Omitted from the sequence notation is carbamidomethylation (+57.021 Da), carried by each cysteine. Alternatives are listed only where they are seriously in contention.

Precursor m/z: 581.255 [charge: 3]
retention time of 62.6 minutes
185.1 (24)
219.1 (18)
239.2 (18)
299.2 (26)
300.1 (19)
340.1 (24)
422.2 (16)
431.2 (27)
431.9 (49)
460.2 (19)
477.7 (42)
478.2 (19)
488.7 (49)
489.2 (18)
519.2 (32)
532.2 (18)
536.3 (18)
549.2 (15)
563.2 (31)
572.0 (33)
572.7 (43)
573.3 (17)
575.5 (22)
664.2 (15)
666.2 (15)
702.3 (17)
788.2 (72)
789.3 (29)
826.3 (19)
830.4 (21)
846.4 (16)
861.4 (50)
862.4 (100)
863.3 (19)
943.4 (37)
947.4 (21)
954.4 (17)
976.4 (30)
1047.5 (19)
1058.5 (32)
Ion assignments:
422.2	y3 +CSR
519.2	y4 +P
788.2	y7 +PGD
340.1	b5++
826.3	b6 +F
954.4	b7 +Q
477.7	b7++
532.2	b4 or y9++
575.5	prec-H2O+++
789.3	y7 isotope
First choice: HQEHFFQPGDPCSR (fairly confident, 90%)
Modifications: only the fixed ones; Monoisotopic mass: 1740.7427 Da; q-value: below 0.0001; Protein's organism: Mus musculus

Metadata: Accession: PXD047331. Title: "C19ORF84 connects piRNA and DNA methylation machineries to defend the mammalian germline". organism=Mus musculus. Digested with trypsin. For these measurements the instrument was Orbitrap Fusion Lumos and fragmentation was done by HCD. MS2 resolution: low (0.5 m/z tolerance).